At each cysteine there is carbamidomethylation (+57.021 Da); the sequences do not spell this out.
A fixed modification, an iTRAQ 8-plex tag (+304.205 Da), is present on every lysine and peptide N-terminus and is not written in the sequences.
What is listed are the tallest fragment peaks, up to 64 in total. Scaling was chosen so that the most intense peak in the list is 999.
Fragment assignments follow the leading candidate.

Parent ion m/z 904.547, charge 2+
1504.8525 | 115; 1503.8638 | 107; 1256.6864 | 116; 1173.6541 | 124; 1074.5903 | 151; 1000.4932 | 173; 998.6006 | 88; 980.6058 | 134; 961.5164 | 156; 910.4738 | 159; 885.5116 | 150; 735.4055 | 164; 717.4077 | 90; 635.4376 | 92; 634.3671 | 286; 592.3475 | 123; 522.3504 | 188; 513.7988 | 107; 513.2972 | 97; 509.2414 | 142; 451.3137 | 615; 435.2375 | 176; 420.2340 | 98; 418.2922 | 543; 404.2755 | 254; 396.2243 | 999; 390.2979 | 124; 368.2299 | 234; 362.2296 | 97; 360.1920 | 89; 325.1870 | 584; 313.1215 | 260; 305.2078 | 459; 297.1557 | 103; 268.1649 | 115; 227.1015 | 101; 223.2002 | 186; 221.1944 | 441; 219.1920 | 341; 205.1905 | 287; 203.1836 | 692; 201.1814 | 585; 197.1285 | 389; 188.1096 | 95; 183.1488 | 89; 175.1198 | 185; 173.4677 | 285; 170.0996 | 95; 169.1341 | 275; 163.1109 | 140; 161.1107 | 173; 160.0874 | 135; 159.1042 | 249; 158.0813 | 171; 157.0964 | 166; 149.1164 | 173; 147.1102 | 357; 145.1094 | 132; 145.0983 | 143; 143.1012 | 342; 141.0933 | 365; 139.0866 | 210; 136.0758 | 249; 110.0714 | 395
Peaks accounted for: 305.2078 is whole tag; 390.2979 is a1; 418.2922 is b1; 451.3137 is y1; 522.3504 is y2; 634.3671 is b3; 635.4376 is y3; 717.4077 is b4-H2O; 735.4055 is b4; 961.5164 is b6; 1074.5903 is b7; 1173.6541 is b8
Proposed peptide: ITDTPEIVLAK [99%]
Modified residues: only the fixed ones
Explained intensity: 20%
Bond coverage: 8 of 10
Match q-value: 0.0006
Order not shown by the fragments: T2-D3, P5-E6

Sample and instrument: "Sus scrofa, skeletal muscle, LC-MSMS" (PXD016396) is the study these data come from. organism=Sus scrofa domesticus. Experimental condition: run type: fraction series; strain: Duroc x Landrace x Large White crossbred; material: longissimus dorsi skeletal muscle; multiplexed diets: control (1.31% lysine), lysine deficiency (0.83% lysine), lysine rescue, pooled reference; fraction: 14. The digestion used trypsin. MS instrument: Orbitrap Fusion | fragmentation: HCD.